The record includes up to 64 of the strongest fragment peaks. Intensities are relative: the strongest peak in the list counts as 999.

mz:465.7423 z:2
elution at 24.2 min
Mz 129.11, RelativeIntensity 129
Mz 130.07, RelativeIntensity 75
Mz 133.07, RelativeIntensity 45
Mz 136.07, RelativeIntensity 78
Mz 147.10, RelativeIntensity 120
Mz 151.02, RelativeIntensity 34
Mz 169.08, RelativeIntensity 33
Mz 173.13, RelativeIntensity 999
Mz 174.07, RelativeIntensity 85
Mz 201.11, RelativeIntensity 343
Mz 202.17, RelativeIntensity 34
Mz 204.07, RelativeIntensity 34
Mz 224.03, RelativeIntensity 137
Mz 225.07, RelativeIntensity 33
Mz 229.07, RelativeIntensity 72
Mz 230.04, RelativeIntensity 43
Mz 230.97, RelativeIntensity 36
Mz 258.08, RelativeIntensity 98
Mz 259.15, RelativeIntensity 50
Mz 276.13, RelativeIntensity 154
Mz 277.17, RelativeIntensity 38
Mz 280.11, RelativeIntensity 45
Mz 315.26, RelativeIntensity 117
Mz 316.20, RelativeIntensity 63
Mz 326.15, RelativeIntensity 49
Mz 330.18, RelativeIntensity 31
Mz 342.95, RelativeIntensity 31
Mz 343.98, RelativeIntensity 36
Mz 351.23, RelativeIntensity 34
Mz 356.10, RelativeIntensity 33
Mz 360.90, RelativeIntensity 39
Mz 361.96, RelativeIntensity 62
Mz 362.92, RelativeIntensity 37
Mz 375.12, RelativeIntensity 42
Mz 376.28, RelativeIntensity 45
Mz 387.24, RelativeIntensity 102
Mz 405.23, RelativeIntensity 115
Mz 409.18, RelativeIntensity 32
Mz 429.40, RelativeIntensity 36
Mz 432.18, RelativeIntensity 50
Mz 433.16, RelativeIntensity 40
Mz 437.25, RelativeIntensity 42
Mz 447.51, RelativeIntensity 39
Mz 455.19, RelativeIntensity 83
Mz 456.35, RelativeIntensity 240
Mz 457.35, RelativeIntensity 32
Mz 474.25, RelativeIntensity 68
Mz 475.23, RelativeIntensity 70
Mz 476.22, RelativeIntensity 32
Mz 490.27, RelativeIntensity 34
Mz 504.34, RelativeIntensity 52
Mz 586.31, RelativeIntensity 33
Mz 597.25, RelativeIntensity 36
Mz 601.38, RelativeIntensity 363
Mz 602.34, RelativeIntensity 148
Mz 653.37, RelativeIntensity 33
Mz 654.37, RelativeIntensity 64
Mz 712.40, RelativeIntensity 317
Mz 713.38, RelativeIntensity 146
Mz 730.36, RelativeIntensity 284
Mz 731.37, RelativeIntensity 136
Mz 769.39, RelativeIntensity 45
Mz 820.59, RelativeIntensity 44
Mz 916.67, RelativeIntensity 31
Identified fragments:
- y1-H2O, 129.11
- y1, 147.10
- a2, 173.13
- b2, 201.11
- y2-H2O, 258.08
- y2, 276.13
- b3, 330.18
- y3-H2O, 387.24
- y3, 405.23
- b4-H2O, 409.18
- y4, 504.34
- y5, 601.38
- y5 13C, 602.34
- y6-H2O, 712.40
- y6, 730.36
- y6 13C, 731.37
Leading candidate: TVEPVEEK
Certainty: confident, 99%
Next best: none
Chemical formula: C40H67N9O16
Theoretical neutral mass: 929.4706 Da
Share of listed intensity explained: 56%
Observed mass: 929.470 Da
Stretches of unproven order: T1-V2

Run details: Proteins were digested with trypsin. Acquired on Orbitrap Fusion with HCD. Fragment tolerance: 0.5 m/z.